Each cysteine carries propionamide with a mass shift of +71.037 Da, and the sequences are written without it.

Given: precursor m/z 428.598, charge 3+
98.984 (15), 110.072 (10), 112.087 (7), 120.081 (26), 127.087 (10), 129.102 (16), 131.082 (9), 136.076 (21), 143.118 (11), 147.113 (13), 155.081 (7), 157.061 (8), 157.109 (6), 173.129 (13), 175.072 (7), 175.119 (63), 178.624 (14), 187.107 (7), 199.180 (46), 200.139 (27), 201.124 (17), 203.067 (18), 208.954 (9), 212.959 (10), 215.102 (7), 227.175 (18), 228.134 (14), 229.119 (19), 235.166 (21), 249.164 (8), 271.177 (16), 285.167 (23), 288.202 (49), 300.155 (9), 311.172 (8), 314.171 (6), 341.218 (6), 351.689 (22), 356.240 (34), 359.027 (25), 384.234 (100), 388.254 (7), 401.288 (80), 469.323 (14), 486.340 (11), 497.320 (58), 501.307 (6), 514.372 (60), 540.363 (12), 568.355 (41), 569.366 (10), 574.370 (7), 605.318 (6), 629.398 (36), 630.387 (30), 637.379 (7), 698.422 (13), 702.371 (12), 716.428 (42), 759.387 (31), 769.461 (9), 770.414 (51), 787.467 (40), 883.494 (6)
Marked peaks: b3+ (384.234), y3+ (401.288), y1+ (175.119), y4+ (514.372), b4+ (497.320), b7+ (770.414), y2+ (288.202), int. LI-CO (199.180), y6+ (716.428), b5+ (568.355), y7+ (787.467), y5+ (629.398), a3+ (356.240), int. QV-CO (200.139), b2+ (285.167), int. DL (229.119), int. LI (227.175), int. SD (203.067), int. DL-CO (201.124), y2-NH3+ (271.177), a4+ (469.323), int. QV (228.134), y6-H2O+ (698.422), a5+ (540.363), y7-H2O+ (769.461), b4++ (249.164), imm R-NH3 (112.087), b6-H2O+ (637.379), int. SD-CO (175.072), y1-H2O+ (157.109), int. QVI (341.218), b8+ (883.494)
Candidates, best first:
#1 RQVIASDLILR (confidence 99%)
Modifications: none; Molecular formula: C56H102N18O16; Calculated mass: 1282.7721 Da; Matched intensity: 69%; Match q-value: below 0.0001; Protein: Low-density lipoprotein receptor-related protein 2 (LRP2, F1N6H1); Position in protein: 1633-1643; Species: Bos taurus; Neutral mass: 1282.772 Da; Residues the ladder does not order: R1-Q2

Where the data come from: Species sampled: Bos taurus. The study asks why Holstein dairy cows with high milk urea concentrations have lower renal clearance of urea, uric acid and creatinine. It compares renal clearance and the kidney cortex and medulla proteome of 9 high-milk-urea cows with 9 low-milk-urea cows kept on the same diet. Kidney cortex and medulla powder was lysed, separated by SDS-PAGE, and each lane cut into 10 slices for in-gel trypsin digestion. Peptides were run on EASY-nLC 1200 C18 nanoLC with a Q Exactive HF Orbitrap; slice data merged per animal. Experimental condition: strain: German Holstein; material: kidney cortex and medulla; medium: total mixed ration, 15% crude protein. Protease for the digest: trypsin. What were the spectra measured on? Q Exactive HF.